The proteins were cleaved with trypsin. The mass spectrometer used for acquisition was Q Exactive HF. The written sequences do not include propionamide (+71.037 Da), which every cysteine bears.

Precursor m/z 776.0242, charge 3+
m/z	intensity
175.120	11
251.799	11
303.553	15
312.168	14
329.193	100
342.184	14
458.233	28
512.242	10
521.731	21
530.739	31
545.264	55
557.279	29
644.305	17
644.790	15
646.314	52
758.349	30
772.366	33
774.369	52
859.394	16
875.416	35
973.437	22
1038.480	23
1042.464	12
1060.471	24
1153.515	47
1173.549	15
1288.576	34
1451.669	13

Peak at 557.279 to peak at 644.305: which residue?
Here the gap is 87.026, a match for serine (S) with its residue mass of 87.032.

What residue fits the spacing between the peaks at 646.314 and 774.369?
Spacing 128.055 -> glutamine (Q), residue mass 128.059.

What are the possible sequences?
RGQSQSQSNSLDYTQTSEPGR
Confidence in the match: very high, 99%

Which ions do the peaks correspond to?
329.19 [y3], 545.26 [y5], 774.37 [y7], 646.31 [y6], 1153.52 [y10], 875.42 [y8], 1288.58 [b12], 772.37 [b7], 530.74 [b10++], 557.28 [b5], 458.23 [y4], 1060.47 [b10], 1038.48 [y9], 973.44 [b9], 521.73 [b10-H2O++], 644.31 [b6], 859.39 [b8], 644.79 [b12++], 1173.55 [b11], 312.17 [y3-NH3], 342.18 [b3], 1042.46 [b10-H2O], 175.12 [y1]

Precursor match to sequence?
With a calculated m/z of 776.0267, the error comes to -3.2 ppm.

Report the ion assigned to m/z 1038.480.
Ion: y9. m/z: 1038.480. Corresponds to the last 9 residues (YTQTSEPGR), charge 1+.

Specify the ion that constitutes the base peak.
The peak at m/z 329.193 is y3: the last 3 residues (PGR), charge 1+.

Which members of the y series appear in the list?
y1, y3, y4, y5, y6, y7, y8, y9 and y10.